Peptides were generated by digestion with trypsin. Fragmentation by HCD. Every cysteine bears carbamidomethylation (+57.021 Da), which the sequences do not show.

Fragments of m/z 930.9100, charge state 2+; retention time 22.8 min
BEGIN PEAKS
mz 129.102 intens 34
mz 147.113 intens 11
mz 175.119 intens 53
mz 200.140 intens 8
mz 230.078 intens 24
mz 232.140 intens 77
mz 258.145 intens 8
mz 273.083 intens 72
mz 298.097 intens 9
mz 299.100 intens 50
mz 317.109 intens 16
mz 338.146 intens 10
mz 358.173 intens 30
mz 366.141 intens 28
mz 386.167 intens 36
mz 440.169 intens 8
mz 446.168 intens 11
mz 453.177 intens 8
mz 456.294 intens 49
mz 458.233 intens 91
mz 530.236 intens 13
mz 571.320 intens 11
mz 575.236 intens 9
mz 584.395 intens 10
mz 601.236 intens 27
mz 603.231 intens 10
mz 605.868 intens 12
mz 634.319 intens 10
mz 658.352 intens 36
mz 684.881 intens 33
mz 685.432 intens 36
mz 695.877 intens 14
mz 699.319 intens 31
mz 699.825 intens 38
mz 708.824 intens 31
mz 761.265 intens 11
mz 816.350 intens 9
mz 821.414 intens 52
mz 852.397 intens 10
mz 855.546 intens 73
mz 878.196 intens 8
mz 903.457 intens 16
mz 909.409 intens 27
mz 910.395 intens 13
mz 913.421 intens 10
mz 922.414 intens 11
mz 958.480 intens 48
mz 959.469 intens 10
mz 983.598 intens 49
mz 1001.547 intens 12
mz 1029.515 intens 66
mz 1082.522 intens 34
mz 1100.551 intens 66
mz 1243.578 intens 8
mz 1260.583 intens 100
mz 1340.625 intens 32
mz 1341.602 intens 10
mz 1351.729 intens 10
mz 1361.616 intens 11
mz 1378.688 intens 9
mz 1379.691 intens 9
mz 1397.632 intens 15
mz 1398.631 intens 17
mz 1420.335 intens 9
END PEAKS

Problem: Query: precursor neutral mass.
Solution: In daltons, 1859.805, from (m/z − 1.00728) × 2.

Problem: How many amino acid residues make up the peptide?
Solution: Residues: 16.

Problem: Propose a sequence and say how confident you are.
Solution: (carb)-DASFHCAAHYSLPEGR (prob. 99%)

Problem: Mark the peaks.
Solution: y11 at 1260.583, y4 at 458.233, y2 at 232.140, y10 at 1100.551, y9 at 1029.515, y1 at 175.119, y7 at 821.414, b3-18 at 299.100, y8 at 958.480, y12(2+) M+1 at 699.825, y6 at 658.352, y10-18 at 1082.522, y12(2+) at 699.319, b5 at 601.236, b2 at 230.078, y12 M+1 at 1398.631, b3 at 317.109, y12 at 1397.632, y5 at 571.320, b4-18 at 446.168, b6 at 761.265, internal HC at 298.097, internal HCAA at 440.169

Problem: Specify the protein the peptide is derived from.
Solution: Basal cell adhesion molecule (BCAM, P50895), residues 232 to 247.

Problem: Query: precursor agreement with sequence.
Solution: The theoretical value, m/z 930.9077, yields a relative error of +2.4 ppm.

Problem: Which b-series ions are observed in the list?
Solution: b2, b3, b5 and b6.